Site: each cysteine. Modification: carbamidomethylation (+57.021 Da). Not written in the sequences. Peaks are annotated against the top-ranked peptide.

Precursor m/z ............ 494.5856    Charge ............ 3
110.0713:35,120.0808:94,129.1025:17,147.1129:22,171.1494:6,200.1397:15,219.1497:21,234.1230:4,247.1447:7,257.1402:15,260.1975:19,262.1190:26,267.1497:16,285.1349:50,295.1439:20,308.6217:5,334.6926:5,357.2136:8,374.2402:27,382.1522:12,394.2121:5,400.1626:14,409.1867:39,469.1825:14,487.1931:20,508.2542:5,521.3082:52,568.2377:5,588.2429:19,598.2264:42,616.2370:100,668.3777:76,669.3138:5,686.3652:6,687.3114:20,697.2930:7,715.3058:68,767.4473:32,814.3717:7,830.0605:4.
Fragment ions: {"y1 +K": 147.1129, "y2 +I": 260.1975, "y3 +N": 374.2402, "y4 +F": 521.3082, "y5 +F": 668.3777, "y5^2+": 334.6926, "y6 +V": 767.4473, "b2 +HF": 285.1349, "b3 +D": 400.1626, "b4 +S": 487.1931, "b5 +E": 616.2370, "b5^2+": 308.6217, "b6 +V": 715.3058, "b7 +V": 814.3717, "y1-H2O": 129.1025, "y3-NH3": 357.2136, "b3-H2O": 382.1522, "b4-H2O": 469.1825, "b5-H2O": 598.2264, "b6-H2O": 697.2930, "a2": 257.1402, "a5": 588.2429, "a6": 687.3114, "internal VF-CO": 219.1497, "internal FN-CO": 234.1230, "internal VF": 247.1447, "internal FN": 262.1190, "internal FF-CO": 267.1497, "internal FF": 295.1439, "internal VFF": 394.2121, "internal FFN": 409.1867, "internal VFFN": 508.2542, "imm H": 110.0713, "imm F": 120.0808}
Plausible peptides:
- HFDSEVVFFNIK 99%
Formula: C71H100N16O19
Calculated monoisotopic mass: 1480.7351 Da
Mass error: -0.1 ppm
Share of listed intensity explained: 96%
Cleavages seen: 10 of 11
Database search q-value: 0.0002
Residues the ladder does not order: H1-F2

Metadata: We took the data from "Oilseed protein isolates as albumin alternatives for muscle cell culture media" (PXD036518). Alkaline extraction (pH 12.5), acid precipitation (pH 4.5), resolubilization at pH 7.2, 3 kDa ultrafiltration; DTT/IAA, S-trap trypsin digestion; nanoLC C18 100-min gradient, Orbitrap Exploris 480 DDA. Recorded for this sample: organism: Glycine max; material: soybean protein isolate; extract: alkaline extraction, acid precipitation, soluble at pH 7.2, ultrafiltration 3 kDa. The sample was digested using trypsin. These are HCD spectra acquired on Orbitrap Exploris 480.